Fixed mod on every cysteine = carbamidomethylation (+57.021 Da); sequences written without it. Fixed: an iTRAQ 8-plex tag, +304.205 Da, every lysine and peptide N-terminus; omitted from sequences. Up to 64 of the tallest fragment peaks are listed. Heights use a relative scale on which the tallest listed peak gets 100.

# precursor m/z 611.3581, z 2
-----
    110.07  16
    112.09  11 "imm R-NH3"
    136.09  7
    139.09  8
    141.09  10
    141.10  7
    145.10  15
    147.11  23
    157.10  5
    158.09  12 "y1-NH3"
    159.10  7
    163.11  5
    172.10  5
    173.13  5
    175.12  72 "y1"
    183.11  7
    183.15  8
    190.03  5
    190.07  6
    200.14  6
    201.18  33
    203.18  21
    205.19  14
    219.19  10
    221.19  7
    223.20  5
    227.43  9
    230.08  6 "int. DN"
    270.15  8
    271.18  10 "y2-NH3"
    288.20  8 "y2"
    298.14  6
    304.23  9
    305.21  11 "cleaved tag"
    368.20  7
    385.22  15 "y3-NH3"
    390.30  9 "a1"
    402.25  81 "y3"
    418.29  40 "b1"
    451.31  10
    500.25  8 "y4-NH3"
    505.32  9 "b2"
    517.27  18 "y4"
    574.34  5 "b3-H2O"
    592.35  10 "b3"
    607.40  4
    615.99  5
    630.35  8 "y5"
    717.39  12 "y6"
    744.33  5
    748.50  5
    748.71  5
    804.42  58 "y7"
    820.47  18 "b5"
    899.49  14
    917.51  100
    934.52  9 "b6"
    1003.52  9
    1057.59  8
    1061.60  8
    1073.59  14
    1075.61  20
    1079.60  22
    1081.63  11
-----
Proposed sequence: LSSLDNLR (confidence 99%)
Molecular formula: C45[13C]7H92N15[15N]O17 | Monoisotopic mass: 1220.7032 Da | Mass error: -1.2 ppm | Share of listed intensity explained: 46% | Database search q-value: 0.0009 | Precursor neutral mass: 1220.702 Da

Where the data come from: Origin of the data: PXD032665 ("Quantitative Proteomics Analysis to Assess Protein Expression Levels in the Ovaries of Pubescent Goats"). Sample: Capra hircus. The sample: strain: Anhui white goat; material: ovary; itraq mix: prepubertal and pubertal ovaries. The protease here was trypsin. Run on Q Exactive HF.